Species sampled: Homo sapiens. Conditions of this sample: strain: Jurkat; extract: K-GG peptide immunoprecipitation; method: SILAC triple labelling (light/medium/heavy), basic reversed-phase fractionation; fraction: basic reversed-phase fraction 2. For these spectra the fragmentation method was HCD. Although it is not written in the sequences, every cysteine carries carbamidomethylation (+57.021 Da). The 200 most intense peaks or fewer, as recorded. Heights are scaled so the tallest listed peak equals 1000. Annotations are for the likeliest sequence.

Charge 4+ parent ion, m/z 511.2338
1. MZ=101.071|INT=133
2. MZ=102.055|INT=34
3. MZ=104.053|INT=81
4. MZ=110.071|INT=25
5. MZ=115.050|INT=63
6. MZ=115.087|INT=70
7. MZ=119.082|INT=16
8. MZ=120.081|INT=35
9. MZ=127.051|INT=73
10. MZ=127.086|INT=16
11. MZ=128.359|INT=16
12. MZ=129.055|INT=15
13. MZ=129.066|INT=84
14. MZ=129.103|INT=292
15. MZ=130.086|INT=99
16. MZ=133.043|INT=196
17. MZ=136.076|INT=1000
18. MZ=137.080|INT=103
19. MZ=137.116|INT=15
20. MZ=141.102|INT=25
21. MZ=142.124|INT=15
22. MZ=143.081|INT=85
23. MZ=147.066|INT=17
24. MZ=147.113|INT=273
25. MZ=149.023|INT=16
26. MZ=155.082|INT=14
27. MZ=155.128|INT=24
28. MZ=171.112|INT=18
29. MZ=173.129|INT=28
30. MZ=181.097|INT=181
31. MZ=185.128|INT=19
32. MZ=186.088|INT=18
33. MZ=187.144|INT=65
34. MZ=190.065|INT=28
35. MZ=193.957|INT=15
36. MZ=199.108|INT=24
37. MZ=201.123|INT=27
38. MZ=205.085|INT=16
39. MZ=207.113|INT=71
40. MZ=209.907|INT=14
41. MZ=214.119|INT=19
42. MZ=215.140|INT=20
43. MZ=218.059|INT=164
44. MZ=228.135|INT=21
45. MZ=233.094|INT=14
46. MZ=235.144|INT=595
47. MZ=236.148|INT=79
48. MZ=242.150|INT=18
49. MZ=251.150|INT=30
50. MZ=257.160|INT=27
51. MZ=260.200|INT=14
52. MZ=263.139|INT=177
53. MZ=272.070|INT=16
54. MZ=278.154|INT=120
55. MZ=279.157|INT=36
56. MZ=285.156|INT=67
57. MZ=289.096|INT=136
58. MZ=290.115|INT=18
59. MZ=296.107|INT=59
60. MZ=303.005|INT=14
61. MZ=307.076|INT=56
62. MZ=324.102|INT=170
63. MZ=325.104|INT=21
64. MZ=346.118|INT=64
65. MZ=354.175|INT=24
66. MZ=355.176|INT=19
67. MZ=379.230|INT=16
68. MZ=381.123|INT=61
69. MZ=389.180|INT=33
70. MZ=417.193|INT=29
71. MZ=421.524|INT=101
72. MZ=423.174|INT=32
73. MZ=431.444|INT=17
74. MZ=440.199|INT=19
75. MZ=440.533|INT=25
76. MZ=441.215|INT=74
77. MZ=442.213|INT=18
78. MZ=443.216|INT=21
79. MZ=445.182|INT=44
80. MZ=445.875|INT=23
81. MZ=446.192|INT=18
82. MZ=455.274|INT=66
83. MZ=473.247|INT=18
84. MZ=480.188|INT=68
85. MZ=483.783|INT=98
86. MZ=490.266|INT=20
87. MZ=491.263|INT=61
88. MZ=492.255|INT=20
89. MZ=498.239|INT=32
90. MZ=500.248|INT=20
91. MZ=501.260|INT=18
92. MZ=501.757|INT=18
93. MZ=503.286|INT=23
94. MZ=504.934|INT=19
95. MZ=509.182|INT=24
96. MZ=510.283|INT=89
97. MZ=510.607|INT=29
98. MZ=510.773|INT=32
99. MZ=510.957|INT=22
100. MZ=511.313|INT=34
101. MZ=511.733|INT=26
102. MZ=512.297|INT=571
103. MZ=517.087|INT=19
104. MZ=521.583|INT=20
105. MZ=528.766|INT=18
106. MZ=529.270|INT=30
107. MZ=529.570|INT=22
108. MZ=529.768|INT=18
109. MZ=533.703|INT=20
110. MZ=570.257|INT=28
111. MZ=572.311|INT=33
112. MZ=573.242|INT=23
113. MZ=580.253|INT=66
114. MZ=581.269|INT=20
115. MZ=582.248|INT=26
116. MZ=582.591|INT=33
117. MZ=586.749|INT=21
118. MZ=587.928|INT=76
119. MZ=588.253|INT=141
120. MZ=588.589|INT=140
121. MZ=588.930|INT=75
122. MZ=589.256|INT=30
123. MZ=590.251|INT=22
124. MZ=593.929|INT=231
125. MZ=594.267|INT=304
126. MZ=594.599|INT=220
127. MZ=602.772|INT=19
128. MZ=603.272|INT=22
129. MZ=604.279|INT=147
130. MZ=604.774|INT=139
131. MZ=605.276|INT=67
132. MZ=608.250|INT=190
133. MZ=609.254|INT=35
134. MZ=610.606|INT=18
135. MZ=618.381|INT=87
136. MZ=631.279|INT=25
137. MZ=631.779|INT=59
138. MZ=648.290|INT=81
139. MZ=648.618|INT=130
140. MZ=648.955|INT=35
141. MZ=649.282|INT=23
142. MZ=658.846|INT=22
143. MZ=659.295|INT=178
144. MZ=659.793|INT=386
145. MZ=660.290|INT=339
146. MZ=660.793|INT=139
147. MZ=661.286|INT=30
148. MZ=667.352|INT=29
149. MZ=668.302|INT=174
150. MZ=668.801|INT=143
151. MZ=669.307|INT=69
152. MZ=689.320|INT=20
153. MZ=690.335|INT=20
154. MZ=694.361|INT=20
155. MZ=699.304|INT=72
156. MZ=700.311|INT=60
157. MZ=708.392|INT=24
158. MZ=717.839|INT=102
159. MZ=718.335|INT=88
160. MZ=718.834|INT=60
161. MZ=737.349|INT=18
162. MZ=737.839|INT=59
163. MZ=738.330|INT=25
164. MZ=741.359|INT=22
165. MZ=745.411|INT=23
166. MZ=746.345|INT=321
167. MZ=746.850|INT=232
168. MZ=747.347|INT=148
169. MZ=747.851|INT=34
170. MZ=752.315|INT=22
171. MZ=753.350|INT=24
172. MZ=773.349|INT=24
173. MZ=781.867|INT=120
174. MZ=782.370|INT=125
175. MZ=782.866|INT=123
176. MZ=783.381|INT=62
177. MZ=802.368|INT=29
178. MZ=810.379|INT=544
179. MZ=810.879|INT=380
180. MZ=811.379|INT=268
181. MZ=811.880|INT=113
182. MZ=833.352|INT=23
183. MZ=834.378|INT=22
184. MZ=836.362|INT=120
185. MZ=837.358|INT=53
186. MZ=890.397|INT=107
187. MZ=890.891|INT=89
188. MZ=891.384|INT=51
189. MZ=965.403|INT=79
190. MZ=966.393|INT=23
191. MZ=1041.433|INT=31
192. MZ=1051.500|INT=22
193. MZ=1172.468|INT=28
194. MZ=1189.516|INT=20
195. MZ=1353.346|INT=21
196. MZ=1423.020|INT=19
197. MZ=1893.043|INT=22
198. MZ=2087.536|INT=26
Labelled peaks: 101.071: Q immonium, 102.055: E immonium, 104.053: M immonium, 110.071: H immonium, 115.050: y1-H2O, 129.066: GA internal, 133.043: C(cam) immonium, 136.076: Y immonium, 137.080: Y immonium M+1, 186.088: GAG internal, 190.065: CG-CO internal, 218.059: CG internal, 228.135: VQ internal, 235.144: a2, 236.148: a2 M+1, 257.160: QK internal, 263.139: b2, 285.156: GVQ internal, 289.096: CGA internal, 296.107: YC-CO internal, 324.102: YC internal, 325.104: YC internal M+1, 346.118: CGAG internal, 381.123: YCG internal, 423.174: b3, 445.875: y10^3, 480.188: b4, 521.583: y13^3, 580.253: a6, 590.251: b6-H2O, 593.929: y15^3, 594.267: y15^3 M+1, 594.599: y15^3 M+2, 604.279: y9^2, 608.250: b6, 609.254: b6 M+1, 648.290: y16^3, 659.295: y10-H2O^2, 659.793: y10-NH3^2, 660.290: y10-NH3^2 M+1, 660.793: y10-NH3^2 M+2, 668.302: y10^2, 668.801: y10^2 M+1, 669.307: y10^2 M+2, 689.320: b7-H2O, 717.839: y11^2, 718.335: y11^2 M+1, 718.834: y11^2 M+2, 737.349: y12-H2O^2, 737.839: y12-NH3^2, 746.345: y12^2, 746.850: y12^2 M+1, 747.347: y12^2 M+2, 747.851: y12^2 M+3, 773.349: y13-NH3^2, 781.867: y13^2, 782.370: y13^2 M+1, 782.866: y13^2 M+2, 810.379: y14^2, 810.879: y14^2 M+1, 811.379: y14^2 M+2, 811.880: y14^2 M+3, 890.397: y15^2, 1189.516: y9-H2O
Best candidate: VYCGAGVQKEHEEYMKN
Est. probability: 99%
Mods: only the fixed ones
Elemental formula: C87H132N24O29S2
Calculated mass: 2040.9033 Da
Mass error: +1.3 ppm
Explained intensity: 60%
Cleavages seen: 8 of 16
Source protein: Protein-L-isoaspartate O-methyltransferase domain-containing protein 2 (PCMTD2, Q9NV79)
Residues: 163-179
Measured neutral mass: 2040.906 Da